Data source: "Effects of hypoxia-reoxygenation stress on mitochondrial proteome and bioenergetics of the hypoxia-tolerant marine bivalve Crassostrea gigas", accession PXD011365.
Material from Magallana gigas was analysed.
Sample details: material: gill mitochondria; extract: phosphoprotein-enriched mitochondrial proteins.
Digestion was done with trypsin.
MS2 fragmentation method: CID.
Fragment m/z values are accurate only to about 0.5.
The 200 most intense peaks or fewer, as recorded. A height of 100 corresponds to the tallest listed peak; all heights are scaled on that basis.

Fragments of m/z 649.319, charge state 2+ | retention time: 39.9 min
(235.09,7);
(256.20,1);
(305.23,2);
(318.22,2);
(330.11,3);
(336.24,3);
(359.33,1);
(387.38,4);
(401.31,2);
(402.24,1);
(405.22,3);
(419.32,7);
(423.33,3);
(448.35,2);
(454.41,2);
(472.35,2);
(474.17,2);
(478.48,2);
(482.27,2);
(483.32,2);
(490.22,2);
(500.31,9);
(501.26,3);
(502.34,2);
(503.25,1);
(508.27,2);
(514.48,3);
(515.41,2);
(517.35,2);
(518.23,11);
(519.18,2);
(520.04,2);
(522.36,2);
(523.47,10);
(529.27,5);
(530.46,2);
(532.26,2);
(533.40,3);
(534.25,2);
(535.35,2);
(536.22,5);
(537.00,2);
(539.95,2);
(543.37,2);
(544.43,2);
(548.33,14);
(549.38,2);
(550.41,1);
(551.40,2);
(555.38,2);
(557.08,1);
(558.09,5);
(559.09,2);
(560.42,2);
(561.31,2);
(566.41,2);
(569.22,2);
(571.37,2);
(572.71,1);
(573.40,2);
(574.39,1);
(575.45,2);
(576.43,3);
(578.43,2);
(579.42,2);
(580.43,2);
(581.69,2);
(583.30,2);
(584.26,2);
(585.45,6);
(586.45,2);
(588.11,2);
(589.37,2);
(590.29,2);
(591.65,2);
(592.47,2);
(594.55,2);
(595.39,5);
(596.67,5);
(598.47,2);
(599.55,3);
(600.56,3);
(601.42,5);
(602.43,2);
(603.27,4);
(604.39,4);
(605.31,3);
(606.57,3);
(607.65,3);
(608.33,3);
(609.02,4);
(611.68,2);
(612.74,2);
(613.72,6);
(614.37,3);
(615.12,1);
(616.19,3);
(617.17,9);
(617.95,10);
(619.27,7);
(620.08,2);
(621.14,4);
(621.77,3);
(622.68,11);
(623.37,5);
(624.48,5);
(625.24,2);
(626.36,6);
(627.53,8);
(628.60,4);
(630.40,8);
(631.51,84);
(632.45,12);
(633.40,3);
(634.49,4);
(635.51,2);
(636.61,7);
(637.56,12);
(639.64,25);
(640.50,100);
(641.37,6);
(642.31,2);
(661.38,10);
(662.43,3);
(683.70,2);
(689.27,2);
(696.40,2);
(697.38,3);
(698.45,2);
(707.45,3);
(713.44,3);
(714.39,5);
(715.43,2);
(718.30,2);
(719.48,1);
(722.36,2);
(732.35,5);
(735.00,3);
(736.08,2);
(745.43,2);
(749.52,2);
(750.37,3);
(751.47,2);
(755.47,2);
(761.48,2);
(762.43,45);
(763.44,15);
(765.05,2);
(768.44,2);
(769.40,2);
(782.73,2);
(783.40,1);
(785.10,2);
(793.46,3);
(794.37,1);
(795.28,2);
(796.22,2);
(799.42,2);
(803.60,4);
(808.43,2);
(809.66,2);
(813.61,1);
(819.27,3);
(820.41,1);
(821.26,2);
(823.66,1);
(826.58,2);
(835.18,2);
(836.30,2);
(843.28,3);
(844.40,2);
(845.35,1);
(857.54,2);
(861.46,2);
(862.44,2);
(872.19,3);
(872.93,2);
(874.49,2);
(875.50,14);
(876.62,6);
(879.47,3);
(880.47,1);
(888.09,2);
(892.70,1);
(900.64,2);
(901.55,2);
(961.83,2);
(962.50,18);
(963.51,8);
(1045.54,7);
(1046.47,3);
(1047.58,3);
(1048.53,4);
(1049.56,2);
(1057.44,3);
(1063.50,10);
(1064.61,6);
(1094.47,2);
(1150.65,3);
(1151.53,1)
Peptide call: M[+15.9949]STSITLENTGK
Chance of being right: 0.99
Formula: C52H92N14O22S | Explained intensity: 37% | Cleavages seen: 9 of 11 | Precursor neutral mass: 1296.623 Da | Stretches of unproven order: T10-K12
Fragment matches: 235.09 -> b2, 305.23 -> y3, 318.22 -> b3-H2O, 336.24 -> b3, 405.22 -> b4-H2O, 419.32 -> y4, 508.27 -> a5, 518.23 -> b5-H2O, 519.18 -> b5-H2O 13C, 523.47 -> y10-H2O++, 536.22 -> b5, 548.33 -> y5, 549.38 -> y5 13C, 619.27 -> b6-H2O, 620.08 -> b6-H2O 13C, 640.50 -> p-H2O++, 661.38 -> y6, 662.43 -> y6 13C, 732.35 -> b7-H2O, 750.37 -> b7, 751.47 -> b7 13C, 762.43 -> y7, 763.44 -> y7 13C, 875.50 -> y8, 876.62 -> y8 13C, 879.47 -> b8, 880.47 -> b8 13C, 962.50 -> y9, 963.51 -> y9 13C, 1045.54 -> y10-H2O, 1063.50 -> y10, 1064.61 -> y10 13C, 1150.65 -> y11